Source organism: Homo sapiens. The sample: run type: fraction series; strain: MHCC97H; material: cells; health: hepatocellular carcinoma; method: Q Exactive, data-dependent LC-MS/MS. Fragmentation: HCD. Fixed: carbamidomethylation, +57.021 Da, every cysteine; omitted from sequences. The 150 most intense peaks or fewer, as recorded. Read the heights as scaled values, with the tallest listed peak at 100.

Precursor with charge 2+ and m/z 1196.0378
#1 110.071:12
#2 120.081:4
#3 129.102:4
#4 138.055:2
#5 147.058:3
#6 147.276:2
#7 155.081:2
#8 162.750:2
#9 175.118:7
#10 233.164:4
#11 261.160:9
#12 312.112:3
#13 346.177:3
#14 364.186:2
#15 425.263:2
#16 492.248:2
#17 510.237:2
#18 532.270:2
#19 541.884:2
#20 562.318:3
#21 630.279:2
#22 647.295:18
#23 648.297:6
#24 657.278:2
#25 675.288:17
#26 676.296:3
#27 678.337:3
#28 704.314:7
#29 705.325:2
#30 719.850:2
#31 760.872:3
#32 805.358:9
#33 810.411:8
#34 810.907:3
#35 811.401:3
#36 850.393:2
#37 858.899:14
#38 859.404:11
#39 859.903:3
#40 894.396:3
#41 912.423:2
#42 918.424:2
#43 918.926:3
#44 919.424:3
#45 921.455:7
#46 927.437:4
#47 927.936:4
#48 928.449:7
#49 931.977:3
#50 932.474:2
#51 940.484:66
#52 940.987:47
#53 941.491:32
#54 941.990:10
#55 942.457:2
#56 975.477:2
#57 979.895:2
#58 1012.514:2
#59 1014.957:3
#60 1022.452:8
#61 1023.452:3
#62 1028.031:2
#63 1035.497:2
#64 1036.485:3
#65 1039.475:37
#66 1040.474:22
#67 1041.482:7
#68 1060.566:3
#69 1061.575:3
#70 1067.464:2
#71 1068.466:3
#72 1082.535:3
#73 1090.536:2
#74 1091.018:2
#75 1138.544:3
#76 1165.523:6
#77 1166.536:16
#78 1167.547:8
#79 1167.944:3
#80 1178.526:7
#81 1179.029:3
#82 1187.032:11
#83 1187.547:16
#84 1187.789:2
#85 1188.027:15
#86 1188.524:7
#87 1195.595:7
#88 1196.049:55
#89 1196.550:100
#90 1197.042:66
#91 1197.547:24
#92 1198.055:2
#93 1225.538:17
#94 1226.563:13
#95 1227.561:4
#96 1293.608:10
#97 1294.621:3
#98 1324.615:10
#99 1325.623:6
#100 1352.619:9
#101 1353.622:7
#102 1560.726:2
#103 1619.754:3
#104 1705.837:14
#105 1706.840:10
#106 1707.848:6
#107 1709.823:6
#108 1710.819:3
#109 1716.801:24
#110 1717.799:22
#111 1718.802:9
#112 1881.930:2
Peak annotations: 175.118 -> y1 +R, 647.295 -> y5, 704.314 -> y6 +G, 805.358 -> y7 +T, 1039.475 -> y9 +PH, 1225.538 -> y10 +W, 1324.615 -> y11 +V, 1619.754 -> y14 +GTH, 1716.801 -> y15 +P, 858.899 -> y15^2, 927.437 -> y16^2 +H, 675.288 -> b5, 1067.464 -> b9, 1166.536 -> b10 +V, 1352.619 -> b11 +W, 1022.452 -> y9-17, 850.393 -> y15-17^2, 918.424 -> y16-18^2, 918.926 -> y16-17^2, 657.278 -> b5-18, 912.423 -> b16-18^2, 1138.544 -> a10, 1187.032 -> parent-18^2, 1196.049 -> parent^2, 155.081 -> int PG, 678.337 -> int PGTHVW, 110.071 -> imm H, 648.297 -> y5+i, 676.296 -> b5+i, 859.404 -> y15^2+i, 859.903 -> y15^2+2i, 919.424 -> y16-17^2+i, 927.936 -> y16^2+i, 1023.452 -> y9-17+i, 1040.474 -> y9+i, 1041.482 -> y9+2i, 1068.466 -> b9+i, 1167.547 -> b10+i, 1196.550 -> parent^2+i, 1197.042 -> parent^2+2i, 1197.547 -> parent^2+3i, 1325.623 -> y11+i, 1353.622 -> b11+i, 1717.799 -> y15+i, 1718.802 -> y15+2i
Possible sequences:
1. [+43.0058]-YSIMHPGTHVWPHTGPTNCR, high
Elemental formula: C104H151N33O29S2
Monoisotopic mass: 2390.0797 Da
Precursor error: -7.8 ppm
Backbone bonds with an ion: 10 of 19
Measured neutral mass: 2390.061 Da
Stretches of unproven order: Y1-M4, G7-H9, P12-H13, P16-C19